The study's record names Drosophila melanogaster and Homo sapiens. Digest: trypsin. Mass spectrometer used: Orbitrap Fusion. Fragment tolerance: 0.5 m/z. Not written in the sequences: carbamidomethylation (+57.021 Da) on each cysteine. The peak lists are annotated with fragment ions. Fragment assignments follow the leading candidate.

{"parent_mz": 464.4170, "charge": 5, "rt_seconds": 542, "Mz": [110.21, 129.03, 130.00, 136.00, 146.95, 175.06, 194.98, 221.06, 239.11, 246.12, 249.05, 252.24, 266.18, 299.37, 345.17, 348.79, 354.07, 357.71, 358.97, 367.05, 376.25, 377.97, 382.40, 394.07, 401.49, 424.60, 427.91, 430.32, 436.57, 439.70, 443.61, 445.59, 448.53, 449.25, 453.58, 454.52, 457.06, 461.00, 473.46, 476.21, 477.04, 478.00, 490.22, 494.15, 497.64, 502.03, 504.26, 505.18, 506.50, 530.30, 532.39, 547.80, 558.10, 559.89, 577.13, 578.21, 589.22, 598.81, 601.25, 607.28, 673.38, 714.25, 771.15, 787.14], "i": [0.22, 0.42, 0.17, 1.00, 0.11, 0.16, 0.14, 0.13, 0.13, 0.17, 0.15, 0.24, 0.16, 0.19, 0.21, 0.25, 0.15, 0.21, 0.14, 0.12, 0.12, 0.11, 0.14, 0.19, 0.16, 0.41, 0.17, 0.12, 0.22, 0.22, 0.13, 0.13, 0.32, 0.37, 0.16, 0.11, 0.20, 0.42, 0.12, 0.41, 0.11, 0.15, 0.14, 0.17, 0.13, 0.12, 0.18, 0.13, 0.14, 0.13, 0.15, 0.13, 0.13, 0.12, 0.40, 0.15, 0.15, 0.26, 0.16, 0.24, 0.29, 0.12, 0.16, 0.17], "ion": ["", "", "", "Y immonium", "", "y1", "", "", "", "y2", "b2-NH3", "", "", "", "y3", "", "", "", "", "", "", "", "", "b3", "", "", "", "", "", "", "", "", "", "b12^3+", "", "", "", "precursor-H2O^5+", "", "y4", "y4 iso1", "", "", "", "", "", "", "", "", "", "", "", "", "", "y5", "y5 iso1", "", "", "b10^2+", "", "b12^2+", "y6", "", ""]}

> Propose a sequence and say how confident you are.
HQQHQQHYGGSGTTGHTMVAR
Estimated probability: 0.99
Other contenders: none found

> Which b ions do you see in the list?
b3, b10 and b12.

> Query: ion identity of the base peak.
The identity of the m/z 136.00 peak is Y immonium: the immonium ion of tyrosine.